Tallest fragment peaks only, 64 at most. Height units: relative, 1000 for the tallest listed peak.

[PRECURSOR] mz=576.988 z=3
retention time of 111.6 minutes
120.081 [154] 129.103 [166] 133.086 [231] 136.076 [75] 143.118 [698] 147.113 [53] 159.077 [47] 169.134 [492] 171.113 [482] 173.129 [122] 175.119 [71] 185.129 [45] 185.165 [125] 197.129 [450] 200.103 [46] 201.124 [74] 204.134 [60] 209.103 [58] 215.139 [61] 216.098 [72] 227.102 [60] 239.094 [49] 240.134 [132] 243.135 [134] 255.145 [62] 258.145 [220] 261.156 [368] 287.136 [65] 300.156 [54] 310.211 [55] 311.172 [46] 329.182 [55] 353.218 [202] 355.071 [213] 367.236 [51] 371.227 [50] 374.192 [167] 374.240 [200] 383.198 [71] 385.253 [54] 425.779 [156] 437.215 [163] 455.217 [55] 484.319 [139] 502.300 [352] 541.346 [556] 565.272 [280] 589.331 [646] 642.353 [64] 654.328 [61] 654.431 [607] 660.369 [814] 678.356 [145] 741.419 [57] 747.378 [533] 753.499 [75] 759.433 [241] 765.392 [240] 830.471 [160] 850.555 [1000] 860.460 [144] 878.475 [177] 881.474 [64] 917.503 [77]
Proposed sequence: GLSLLEGAASAVASGALGGK (almost certain)
Formula: C74H129N21O26
Intensity explained: 47%
Cleavages seen: 15 of 19
Protein match: DNA 3'-5' helicase (Pden_4295, A1BA15)
Residues: 472-491
Protein's organism: Paracoccus denitrificans
Measured neutral mass: 1727.942 Da
Fragment ions:
660.369 → y8
143.118 → a2
589.331 → y7
171.113 → b2
261.156 → y3
502.300 → y6
759.433 → y9
258.145 → b3
353.218 → b4-18
374.240 → y4
129.103 → y1-18
830.471 → y10
484.319 → b5
243.135 → internal-LE
240.134 → b3-18
173.129 → internal-LS-28
917.503 → y11
201.124 → internal-LS
216.098 → internal-ASG
287.136 → internal-GAAS
642.353 → y8-18
881.474 → b10-18
215.139 → internal-LE-28
204.134 → y2
741.419 → b8
329.182 → internal-ASAV
300.156 → internal-LEG
147.113 → y1
371.227 → b4
159.077 → internal-AS
200.103 → internal-GAA
185.129 → internal-AL
Further peaks fit a co-eluting peptide: HALDQLSIPVLGVLPR (3+, m/z 576.68): y1 175.119, b2 209.103, y3 385.253, b4 437.215, y5 541.346, b5 565.272, y6 654.431, b6 678.356, y7 753.499, b7 765.392, y8 850.555, b8 878.475

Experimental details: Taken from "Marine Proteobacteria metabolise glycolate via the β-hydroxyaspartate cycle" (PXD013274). The analysed material came from Paracoccus denitrificans PD1222. Conditions of this sample: strain: PD1222; material: cells; time: mid-exponential phase; extract: SDS lysate, tryptic peptides (SP3). Proteins were cut into peptides with trypsin. Instrument for these spectra: Q Exactive.